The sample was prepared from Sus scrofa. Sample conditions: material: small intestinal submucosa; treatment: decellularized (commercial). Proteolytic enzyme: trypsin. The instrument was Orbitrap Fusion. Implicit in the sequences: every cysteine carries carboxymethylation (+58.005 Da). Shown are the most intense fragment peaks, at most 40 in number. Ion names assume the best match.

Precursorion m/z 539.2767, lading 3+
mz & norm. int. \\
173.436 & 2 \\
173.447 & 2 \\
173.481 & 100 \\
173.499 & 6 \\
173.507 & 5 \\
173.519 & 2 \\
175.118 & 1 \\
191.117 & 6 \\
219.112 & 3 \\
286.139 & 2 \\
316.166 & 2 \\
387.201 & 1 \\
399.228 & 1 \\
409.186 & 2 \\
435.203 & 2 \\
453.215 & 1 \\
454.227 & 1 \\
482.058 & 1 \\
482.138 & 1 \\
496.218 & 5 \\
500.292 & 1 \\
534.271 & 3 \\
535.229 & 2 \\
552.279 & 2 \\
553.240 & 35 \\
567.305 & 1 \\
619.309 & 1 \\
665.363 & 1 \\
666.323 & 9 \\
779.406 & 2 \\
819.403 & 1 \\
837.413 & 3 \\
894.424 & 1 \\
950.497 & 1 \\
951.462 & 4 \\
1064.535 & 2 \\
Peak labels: 175.12 [y1], 191.12 [a2], 219.11 [b2], 286.14 [int LGD], 409.19 [y3], 435.20 [b4-H2O], 453.22 [b4], 496.22 [y4], 534.27 [b5-H2O], 535.23 [y5-H2O], 552.28 [b5], 553.24 [y5], 665.36 [b6], 666.32 [y6], 779.41 [y7], 819.40 [b8-H2O], 837.41 [b8], 894.42 [y8], 950.50 [b9], 951.46 [y9], 1064.54 [y10]
Potential peptides:
* AFFSVLGDLLGSAM[+31.9898]R [good]
Theoretical neutral mass: 1614.8076 Da | Matched intensity: 40% | Bond coverage: 11 of 14 | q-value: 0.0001 | Residues whose order the peaks leave open: A1-F2, F3-S4, A13-M14